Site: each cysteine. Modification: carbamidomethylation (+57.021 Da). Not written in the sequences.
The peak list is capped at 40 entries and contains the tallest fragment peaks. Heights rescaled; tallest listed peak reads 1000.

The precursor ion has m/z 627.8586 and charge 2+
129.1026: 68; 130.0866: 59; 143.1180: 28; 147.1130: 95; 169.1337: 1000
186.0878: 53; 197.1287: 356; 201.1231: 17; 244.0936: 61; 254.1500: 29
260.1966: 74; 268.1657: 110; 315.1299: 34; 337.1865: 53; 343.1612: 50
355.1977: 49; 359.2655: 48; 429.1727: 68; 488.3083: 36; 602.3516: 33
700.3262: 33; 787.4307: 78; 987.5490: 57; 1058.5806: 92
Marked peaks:
y1-H2O	129.1026
y1-NH3	130.0866
y1	147.1130
a2	169.1337
int NA	186.0878
b2	197.1287
int SI	201.1231
int NE	244.0936
y2	260.1966
b3	268.1657
int ANE	315.1299
b4-H2O	337.1865
int NEV	343.1612
b4	355.1977
y3	359.2655
int NANE	429.1727
y4	488.3083
y5	602.3516
y7	787.4307
y9	987.5490
y10	1058.5806
First choice: PVASINANEVIK [99%]
Modifications: none
Formula: C55H95N15O18
Backbone bonds with an ion: 9 of 11
Measured neutral mass: 1253.703 Da
Residues the ladder does not order: P1-V2, N6-A7

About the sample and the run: The sample was digested using trypsin. Instrument used: Q Exactive.